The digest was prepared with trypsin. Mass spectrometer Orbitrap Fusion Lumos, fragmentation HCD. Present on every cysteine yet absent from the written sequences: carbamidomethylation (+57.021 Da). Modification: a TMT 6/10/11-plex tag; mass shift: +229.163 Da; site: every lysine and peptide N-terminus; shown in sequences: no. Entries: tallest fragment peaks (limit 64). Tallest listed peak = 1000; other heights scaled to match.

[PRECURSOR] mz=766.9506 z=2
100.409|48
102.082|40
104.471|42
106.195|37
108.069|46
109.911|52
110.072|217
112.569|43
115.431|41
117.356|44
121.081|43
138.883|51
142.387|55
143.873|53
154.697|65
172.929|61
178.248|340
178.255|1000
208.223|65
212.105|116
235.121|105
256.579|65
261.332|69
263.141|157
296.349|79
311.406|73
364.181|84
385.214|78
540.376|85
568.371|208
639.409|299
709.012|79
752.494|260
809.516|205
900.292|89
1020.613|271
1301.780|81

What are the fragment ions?
263.141 is y2 +PF, 568.371 is b4, 639.409 is b5 +A, 752.494 is b6 +L, 809.516 is b7 +G, 1020.613 is b9 +PN, 540.376 is a4, 110.072 is H immonium

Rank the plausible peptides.
* GPAIALGPNIHPF, probability 99%

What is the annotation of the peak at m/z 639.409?
You are looking at b5 at m/z 639.409, which corresponds to the first 5 residues (GPAIA), charge 1+.

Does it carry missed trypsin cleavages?
No missed cleavages.